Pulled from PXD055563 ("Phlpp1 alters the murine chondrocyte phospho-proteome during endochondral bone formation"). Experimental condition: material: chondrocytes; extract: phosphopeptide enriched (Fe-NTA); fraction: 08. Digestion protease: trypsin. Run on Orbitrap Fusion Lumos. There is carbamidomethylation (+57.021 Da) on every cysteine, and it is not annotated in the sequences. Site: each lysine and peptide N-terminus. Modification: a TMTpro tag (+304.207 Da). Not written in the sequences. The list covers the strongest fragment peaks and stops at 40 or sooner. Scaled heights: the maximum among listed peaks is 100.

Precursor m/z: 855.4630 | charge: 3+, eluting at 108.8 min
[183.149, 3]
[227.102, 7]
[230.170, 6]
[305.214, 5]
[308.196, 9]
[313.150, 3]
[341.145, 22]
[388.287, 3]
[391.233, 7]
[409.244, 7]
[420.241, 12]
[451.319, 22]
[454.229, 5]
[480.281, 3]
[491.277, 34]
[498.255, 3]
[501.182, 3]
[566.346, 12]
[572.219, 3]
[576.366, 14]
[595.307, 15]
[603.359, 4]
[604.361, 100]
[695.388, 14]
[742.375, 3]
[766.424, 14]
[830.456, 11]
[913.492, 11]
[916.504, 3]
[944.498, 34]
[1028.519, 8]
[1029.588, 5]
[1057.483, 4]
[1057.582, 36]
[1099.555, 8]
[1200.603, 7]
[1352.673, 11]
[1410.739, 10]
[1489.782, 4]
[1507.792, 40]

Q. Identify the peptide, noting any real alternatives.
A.
- DAIPENLPPLTADFAEDK: 99%

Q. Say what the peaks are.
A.
* 451.319 = y1
* 566.346 = y2
* 695.388 = y3
* 766.424 = y4
* 913.492 = y5
* 1028.519 = y6
* 1099.555 = y7
* 1200.603 = y8
* 1410.739 = y10
* 1507.792 = y11
* 420.241 = b1
* 491.277 = b2
* 604.361 = b3
* 830.456 = b5
* 944.498 = b6
* 1057.582 = b7
* 1489.782 = y11-H2O
* 576.366 = a3
* 916.504 = a6
* 1029.588 = a7
* 227.102 = PE internal
* 308.196 = LPP internal
* 341.145 = PEN internal
* 409.244 = PPLT internal
* 454.229 = IPEN internal
* 480.281 = PPLTA internal
* 498.255 = PLTAD internal
* 595.307 = PPLTAD internal
* 305.214 = whole tag

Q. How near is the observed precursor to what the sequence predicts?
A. Taking 855.4628 as the calculated m/z, the error equals +0.2 ppm.

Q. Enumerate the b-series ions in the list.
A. b1, b2, b3, b5, b6 and b7.

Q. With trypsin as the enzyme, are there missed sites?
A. Missed cleavages: none.